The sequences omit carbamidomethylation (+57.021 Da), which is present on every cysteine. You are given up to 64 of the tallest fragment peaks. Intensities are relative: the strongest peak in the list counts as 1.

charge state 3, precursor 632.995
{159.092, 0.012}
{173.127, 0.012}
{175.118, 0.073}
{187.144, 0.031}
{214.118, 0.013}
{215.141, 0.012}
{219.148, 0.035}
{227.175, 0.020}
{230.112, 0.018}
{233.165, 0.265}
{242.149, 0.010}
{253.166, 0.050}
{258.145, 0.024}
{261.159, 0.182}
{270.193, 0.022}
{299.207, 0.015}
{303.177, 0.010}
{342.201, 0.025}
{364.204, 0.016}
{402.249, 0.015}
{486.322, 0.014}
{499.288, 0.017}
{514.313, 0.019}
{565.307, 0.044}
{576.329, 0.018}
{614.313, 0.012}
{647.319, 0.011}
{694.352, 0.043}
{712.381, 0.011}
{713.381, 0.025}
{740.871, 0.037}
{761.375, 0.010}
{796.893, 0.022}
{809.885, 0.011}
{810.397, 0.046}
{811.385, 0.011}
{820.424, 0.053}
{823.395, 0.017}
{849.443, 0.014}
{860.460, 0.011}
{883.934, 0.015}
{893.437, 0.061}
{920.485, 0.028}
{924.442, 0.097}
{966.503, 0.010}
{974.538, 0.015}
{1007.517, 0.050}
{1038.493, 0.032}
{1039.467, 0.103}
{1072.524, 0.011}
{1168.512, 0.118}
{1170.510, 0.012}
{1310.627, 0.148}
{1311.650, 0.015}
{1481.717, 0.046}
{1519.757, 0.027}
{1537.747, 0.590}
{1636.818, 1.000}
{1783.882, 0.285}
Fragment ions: y1 +R = 175.12, y3 +NL = 402.25, y4 +Y = 565.31, y5 +E = 694.35, y6 +E = 823.40, y7 +T = 924.44, y8 +D = 1039.47, y9 +E = 1168.51, y10 +K(+14.02) = 1310.63, y12^2+ +GI = 740.87, y13 +G = 1537.75, y14 +V = 1636.82, y15 +F = 1783.88, b2 +IF = 261.16, y2-18 = 270.19, y14-17^2+ = 810.40, y15-17^2+ = 883.93, a2 = 233.17, internal VGG = 214.12
Sequence: IFVGGIK(+14.02)EDTEEYNLR
Estimated confidence: 90%
Next best: -
Modified residues: methylation on K7 | Molecular formula: C85H133N21O28 | Calculated mass: 1895.9629 Da | Protein match: Heterogeneous nuclear ribonucleoprotein A3 (HNRNPA3, P51991) | Residues whose order the peaks leave open: G5-I6, N14-L15

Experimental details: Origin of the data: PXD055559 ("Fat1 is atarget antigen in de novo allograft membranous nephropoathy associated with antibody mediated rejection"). Organism: Homo sapiens. The sample: material: kidney allograft glomeruli (laser-microdissected, FFPE). Enzyme: trypsin. Data acquired on Q Exactive.